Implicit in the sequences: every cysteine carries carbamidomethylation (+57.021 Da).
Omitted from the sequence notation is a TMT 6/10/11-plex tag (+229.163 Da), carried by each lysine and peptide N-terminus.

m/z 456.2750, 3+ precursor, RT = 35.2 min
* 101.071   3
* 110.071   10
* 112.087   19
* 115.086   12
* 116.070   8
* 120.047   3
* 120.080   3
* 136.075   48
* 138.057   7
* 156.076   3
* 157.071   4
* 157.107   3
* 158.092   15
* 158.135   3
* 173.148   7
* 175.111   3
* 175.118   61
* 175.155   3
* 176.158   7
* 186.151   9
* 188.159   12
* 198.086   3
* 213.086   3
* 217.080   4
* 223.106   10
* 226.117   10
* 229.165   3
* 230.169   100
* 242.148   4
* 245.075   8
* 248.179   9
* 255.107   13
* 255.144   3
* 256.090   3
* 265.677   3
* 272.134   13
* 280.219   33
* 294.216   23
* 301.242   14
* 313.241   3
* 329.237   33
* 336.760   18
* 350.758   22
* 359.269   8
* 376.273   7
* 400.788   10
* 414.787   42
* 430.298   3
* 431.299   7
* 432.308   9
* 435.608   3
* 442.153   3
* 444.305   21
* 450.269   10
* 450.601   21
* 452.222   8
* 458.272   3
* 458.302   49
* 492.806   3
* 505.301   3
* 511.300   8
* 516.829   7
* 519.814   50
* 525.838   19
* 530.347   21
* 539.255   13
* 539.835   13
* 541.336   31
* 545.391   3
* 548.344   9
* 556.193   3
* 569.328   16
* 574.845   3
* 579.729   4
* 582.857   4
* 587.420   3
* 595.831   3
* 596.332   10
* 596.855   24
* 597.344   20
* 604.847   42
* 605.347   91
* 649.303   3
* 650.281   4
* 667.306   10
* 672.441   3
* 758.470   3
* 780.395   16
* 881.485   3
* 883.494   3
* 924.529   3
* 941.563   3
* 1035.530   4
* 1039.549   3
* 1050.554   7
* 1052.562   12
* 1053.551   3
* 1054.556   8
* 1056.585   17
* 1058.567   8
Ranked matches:
* KLQSYNR (confidence 99%)
Formula: C55[13C]8H105N15[15N]2O16; Monoisotopic mass: 1365.8134 Da; Precursor error: -7.5 ppm; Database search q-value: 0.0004
Explained peaks: Imm-Q at 101.071, Imm-R-NH3 at 112.087, Imm-Y at 136.075, y1-H2O at 157.107, y1-NH3 at 158.092, y1 at 175.118, intact tag at 230.169, y2-NH3 at 272.134, b1 2+ at 294.216, b2 2+ at 350.758, b3 2+ at 414.787, precursor-H2O 3+ at 450.269, precursor-NH3 3+ at 450.601, y3 at 452.222, b4 2+ at 458.302, y4 at 539.255, b5 2+ at 539.835, b1 at 587.420, b6 2+ at 596.855, y5-H2O at 649.303, y5-NH3 at 650.281, y5 at 667.306, y6 at 780.395

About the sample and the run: Taxonomy: Mus musculus. Sample conditions: material: CD4+ T cell blasts; extract: streptavidin affinity purification; mixed: p110δ-AviTag vs control pull-down, unstimulated vs TCR-stimulated. Proteins were digested with trypsin. For these measurements the instrument was Q Exactive Plus and fragmentation was done by HCD.